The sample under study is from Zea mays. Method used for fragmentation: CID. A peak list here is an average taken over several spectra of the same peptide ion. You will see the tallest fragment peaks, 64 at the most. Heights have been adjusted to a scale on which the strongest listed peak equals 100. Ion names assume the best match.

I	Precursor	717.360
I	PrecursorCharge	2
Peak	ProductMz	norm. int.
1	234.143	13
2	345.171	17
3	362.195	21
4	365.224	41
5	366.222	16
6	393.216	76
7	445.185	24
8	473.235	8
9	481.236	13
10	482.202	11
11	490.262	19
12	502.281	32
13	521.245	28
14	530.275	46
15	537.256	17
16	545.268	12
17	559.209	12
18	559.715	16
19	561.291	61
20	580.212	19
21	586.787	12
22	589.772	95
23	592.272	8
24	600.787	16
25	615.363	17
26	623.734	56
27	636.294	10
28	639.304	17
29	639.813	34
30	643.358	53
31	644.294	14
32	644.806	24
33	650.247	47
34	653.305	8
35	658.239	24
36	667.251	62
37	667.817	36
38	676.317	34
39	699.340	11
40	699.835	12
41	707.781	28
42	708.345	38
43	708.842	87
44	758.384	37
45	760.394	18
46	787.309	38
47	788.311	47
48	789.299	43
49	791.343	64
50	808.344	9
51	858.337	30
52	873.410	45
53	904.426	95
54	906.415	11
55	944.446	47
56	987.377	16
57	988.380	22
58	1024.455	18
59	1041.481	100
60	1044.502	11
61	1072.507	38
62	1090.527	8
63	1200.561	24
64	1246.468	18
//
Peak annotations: 234.143 y2, 362.195 y3, 561.291 y5, 676.317 y6, 791.343 y7, 904.426 y8, 1041.481 y9, 521.245 y9(2+), 589.772 y10(2+), 639.304 y11(2+), 667.817 y12(2+), 393.216 b4, 530.275 b5, 643.358 b6, 758.384 b7, 873.410 b8, 944.446 b9, 1072.507 b10, 1200.561 b11, 600.787 b11(2+), 644.294 b12(2+), 345.171 y3-NH3, 1024.455 y9-NH3, 592.272 b11-NH3(2+), 365.224 a4, 502.281 a5, 615.363 a6, 1044.502 a10, 708.345 p-H2O(2+), 708.842 p-NH3(2+), 366.222 a4 isotope
Putative IDs: {"VGVHHIDDAQQSK": 0.99}
Modifications: none | Formula: C60H96N20O21 | Theoretical neutral mass: 1432.7059 Da | Matched intensity: 63% | Bonds covered: 12 of 12